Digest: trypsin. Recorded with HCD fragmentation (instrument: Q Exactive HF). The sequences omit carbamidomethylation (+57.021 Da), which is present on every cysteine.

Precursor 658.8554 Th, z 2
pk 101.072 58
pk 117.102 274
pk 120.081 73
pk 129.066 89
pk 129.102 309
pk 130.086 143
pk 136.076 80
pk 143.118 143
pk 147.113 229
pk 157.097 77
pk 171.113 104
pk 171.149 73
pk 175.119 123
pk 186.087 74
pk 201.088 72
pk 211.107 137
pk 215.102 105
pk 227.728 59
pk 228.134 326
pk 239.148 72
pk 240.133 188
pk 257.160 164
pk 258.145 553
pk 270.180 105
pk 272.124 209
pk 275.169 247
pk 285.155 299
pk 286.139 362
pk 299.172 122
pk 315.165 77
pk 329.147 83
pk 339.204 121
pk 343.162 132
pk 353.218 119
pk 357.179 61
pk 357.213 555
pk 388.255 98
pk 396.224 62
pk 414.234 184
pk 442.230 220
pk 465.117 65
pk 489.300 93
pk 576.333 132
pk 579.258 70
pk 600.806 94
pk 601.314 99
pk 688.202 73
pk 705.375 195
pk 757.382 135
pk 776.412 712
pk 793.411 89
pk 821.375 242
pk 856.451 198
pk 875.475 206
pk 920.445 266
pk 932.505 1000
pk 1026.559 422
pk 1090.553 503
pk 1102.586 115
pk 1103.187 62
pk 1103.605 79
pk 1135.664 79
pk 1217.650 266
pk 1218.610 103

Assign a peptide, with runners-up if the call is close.
#1 VN(deam)GIGVAESTIQK | firm

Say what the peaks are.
{"101.072": "Imm-Q", "129.102": "y1-H2O", "130.086": "y1-NH3", "147.113": "y1", "215.102": "b2", "228.134": "internal-GIG", "257.160": "y2-H2O", "258.145": "y2-NH3", "270.180": "internal-IGV", "272.124": "b3", "275.169": "y2", "286.139": "internal-N(deam)GI", "343.162": "internal-N(deam)GIG", "357.179": "internal-GVAE", "388.255": "y3", "414.234": "a5", "442.230": "b5", "489.300": "y4", "576.333": "y5", "600.806": "y12-NH3 2+", "601.314": "y12-NH3 2+ M+1", "705.375": "y6", "776.412": "y7", "875.475": "y8", "932.505": "y9", "1217.650": "y12"}

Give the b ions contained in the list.
b2, b3 and b5.

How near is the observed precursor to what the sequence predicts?
The error is -1.6 ppm, given a calculated m/z of 658.8564.